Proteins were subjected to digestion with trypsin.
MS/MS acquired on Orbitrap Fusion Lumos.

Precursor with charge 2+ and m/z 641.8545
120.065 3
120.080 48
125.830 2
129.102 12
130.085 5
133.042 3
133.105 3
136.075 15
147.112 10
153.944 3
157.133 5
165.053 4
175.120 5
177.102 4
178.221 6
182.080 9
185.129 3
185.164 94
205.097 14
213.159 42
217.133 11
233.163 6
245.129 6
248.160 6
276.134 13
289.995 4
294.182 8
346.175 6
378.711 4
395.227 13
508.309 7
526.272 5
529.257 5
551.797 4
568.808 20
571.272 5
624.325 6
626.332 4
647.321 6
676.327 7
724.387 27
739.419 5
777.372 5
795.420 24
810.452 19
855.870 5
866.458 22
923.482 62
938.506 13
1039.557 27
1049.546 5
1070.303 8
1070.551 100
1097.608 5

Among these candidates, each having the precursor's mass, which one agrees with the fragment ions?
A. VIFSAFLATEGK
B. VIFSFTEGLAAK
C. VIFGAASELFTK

C = VIFGAASELFTK.

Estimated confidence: almost certain
Peak assignments: y10 (1070.551), a2 (185.164), y9 (923.482), Imm-F (120.080), b2 (213.159), y6 (724.387), y7 (795.420), y8 (866.458), internal FG (205.097), y3 (395.227), internal FGA (276.134), y1-H2O (129.102), y1 (147.112), y4 (508.309), y2 (248.160), y1-NH3 (130.085), internal FG-CO (177.102)